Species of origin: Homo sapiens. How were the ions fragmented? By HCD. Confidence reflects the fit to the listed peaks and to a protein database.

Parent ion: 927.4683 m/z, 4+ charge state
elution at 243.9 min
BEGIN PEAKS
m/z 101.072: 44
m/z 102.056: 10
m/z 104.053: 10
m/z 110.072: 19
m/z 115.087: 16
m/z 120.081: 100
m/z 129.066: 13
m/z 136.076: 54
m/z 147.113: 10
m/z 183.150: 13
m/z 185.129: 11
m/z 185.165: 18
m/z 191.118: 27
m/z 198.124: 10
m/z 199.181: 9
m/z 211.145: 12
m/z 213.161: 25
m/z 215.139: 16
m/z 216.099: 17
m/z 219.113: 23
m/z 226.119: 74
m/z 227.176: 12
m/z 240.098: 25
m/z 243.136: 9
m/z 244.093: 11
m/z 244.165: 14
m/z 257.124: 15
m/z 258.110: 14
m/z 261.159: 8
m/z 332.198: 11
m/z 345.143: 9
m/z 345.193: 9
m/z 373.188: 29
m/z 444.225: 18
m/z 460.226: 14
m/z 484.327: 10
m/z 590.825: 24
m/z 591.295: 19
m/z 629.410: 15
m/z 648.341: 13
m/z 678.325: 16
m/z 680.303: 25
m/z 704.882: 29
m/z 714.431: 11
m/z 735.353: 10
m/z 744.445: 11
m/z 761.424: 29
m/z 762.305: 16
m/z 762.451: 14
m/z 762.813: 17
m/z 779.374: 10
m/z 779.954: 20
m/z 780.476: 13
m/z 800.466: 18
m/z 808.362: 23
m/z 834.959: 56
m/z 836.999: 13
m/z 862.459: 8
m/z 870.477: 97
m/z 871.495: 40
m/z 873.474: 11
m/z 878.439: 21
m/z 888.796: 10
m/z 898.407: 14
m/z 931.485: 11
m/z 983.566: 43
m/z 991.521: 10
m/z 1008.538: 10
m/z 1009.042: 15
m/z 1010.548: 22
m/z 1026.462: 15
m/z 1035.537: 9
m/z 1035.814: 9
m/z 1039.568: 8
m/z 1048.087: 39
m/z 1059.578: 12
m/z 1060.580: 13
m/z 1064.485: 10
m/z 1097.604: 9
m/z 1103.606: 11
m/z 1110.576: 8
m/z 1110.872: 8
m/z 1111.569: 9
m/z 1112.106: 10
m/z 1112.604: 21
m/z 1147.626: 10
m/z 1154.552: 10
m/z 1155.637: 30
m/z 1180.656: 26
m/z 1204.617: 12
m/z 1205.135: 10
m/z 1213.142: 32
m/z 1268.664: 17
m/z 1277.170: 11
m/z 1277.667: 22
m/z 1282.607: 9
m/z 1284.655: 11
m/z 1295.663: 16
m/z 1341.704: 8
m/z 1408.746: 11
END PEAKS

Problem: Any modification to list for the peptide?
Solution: Nope.

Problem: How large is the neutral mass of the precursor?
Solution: Using (m/z − 1.00728) × 4, the mass is 3705.844 Da.

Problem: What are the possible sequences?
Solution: FAPQFSGYQQQDSQELLAFLLDGLHEDLNRVK (99%)

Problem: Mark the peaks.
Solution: 147.113 = y1+ | 629.410 = y5+ | 744.445 = y6+ | 873.474 = y7+ | 1010.548 = y8+ | 1180.656 = y10+ | 590.825 = y10++ | 1295.663 = y11+ | 648.341 = y11++ | 1408.746 = y12+ | 704.882 = y12++ | 761.424 = y13++ | 834.959 = y14++ | 870.477 = y15++ | 983.566 = y17++ | 1048.087 = y18++ | 1112.106 = y19++ | 1155.637 = y20++ | 1213.142 = y21++ | 1277.170 = y22++ | 991.521 = y25+++ | 219.113 = b2+ | 444.225 = b4+ | 591.295 = b5+ | 678.325 = b6+ | 735.353 = b7+ | 898.407 = b8+ | 1026.462 = b9+ | 1282.607 = b11+ | 1154.552 = b30+++ | 1277.667 = y11-H2O+ | 1039.568 = y18-NH3++ | 1103.606 = y19-NH3++ | 1204.617 = y21-NH3++ | 1268.664 = y22-NH3++ | 191.118 = a2+ | 185.129 = int(LA) | 198.124 = int(PQ-CO) | 199.181 = int(LL-CO) | 215.139 = int(EL-CO) | 216.099 = int(SQ) | 226.119 = int(PQ) | 227.176 = int(LL) | 240.098 = int(QE-H2O) | 243.136 = int(EL) | 244.093 = int(QD) | 257.124 = int(QQ) | 258.110 = int(QE) | 261.159 = int(FL) | 332.198 = int(LAF) | 345.143 = int(SQE) | 373.188 = int(PQF) | 680.303 = int(PQFSGY) | 101.072 = imm. Q | 102.056 = imm. E | 110.072 = imm. H | 120.081 = imm. F | 136.076 = imm. Y | 1112.604 = y19++ 13C

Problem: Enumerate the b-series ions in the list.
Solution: b2, b4, b5, b6, b7, b8, b9, b11 and b30.

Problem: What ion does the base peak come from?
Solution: m/z 120.081 corresponds to imm. F, i.e. the immonium ion of phenylalanine.

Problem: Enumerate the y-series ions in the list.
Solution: y1, y5, y6, y7, y8, y10, y11, y12, y13, y14, y15, y17, y18, y19, y20, y21, y22 and y25.

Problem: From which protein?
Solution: Ubiquitin carboxyl-terminal hydrolase 4 (USP4, Q13107), residues 382 to 413.